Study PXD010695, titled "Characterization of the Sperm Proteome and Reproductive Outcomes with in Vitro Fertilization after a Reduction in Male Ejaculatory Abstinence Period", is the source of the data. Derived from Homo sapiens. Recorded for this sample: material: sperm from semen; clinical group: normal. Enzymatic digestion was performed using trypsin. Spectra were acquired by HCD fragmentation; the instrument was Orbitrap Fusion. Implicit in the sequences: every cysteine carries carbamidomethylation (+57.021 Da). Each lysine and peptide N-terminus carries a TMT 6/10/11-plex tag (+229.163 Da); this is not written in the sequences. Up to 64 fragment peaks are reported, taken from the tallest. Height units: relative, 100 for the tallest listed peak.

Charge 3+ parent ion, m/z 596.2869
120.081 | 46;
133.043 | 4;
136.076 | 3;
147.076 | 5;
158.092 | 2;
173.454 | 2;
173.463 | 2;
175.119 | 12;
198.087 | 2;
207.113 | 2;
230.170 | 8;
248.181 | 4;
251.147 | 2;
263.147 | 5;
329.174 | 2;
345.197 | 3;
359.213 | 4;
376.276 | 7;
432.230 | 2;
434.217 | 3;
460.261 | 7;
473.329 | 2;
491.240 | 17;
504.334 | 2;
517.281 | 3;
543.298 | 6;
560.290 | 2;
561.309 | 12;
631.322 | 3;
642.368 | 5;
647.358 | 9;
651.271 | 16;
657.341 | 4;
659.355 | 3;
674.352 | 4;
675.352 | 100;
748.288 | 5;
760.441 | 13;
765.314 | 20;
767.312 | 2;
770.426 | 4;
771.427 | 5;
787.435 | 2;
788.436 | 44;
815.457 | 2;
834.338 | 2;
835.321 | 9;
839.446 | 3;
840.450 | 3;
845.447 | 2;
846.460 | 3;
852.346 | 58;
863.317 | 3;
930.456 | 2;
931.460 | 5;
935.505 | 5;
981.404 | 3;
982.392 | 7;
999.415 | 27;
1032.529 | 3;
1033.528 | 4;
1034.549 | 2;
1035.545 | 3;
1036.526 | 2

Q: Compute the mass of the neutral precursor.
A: Mass (neutral) 1785.839 Da, computed as (m/z − 1.00728) × 3.

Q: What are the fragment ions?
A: Imm-F 120.08 | Imm-C(cam) 133.04 | y1-NH3 158.09 | y1 175.12 | tag ion 230.17 | b1 359.21 | y3 434.22 | b2 460.26 | y4 491.24 | b3-H2O 543.30 | b3 561.31 | a4 647.36 | y5 651.27 | b4-H2O 657.34 | b4 675.35 | y6-NH3 748.29 | a5 760.44 | y6 765.31 | b5-H2O 770.43 | b5 788.44 | y7-H2O 834.34 | y7-NH3 835.32 | y7 852.35 | b6 935.51 | y8-H2O 981.40 | y8-NH3 982.39 | y8 999.42

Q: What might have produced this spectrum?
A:
1. ETTNIFSNCGCVR (prob. 99%)

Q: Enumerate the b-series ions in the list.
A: b1, b2, b3, b4, b5 and b6.

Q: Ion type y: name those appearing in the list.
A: y1, y3, y4, y5, y6, y7 and y8.

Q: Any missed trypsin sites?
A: It has none.